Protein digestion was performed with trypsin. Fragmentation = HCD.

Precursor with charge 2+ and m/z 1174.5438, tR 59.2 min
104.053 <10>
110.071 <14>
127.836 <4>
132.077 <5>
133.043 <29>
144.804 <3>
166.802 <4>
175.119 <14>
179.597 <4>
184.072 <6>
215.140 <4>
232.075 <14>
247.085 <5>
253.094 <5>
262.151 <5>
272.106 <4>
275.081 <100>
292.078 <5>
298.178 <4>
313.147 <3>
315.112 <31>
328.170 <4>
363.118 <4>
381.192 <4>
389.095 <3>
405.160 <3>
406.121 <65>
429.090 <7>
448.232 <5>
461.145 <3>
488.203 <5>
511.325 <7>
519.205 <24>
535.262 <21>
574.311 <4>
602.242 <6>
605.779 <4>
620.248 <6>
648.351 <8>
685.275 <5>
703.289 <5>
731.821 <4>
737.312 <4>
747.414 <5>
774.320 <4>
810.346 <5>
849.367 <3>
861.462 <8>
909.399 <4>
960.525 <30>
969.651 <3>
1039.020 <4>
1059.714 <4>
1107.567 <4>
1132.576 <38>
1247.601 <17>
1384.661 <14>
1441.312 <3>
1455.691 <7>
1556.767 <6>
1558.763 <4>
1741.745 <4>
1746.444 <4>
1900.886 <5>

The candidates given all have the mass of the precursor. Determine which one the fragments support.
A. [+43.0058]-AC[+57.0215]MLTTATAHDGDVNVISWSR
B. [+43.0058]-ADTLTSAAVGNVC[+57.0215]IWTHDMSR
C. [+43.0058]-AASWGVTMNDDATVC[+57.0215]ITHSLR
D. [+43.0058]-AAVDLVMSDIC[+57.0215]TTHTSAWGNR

Answer A: [+43.0058]-AC[+57.0215]MLTTATAHDGDVNVISWSR. b and y ions with a match: 16 for A, 2 for B, 1 for C and 1 for D.

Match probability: 99%
Peak assignments:
  104.053 imm. M
  110.071 imm. H
  133.043 imm. C(cam)
  175.119 y1
  215.140 internal LT
  247.085 a2
  253.094 internal HD
  262.151 y2
  275.081 b2
  292.078 internal C[+57.0215]M
  405.160 internal C[+57.0215]ML
  406.121 b3
  448.232 y3
  519.205 b4
  535.262 y4
  602.242 b5-H2O
  620.248 b5
  648.351 y5
  703.289 b6-H2O
  747.414 y6
  774.320 b7-H2O
  861.462 y7
  960.525 y8
  1132.576 y10
  1247.601 y11
  1384.661 y12
  1455.691 y13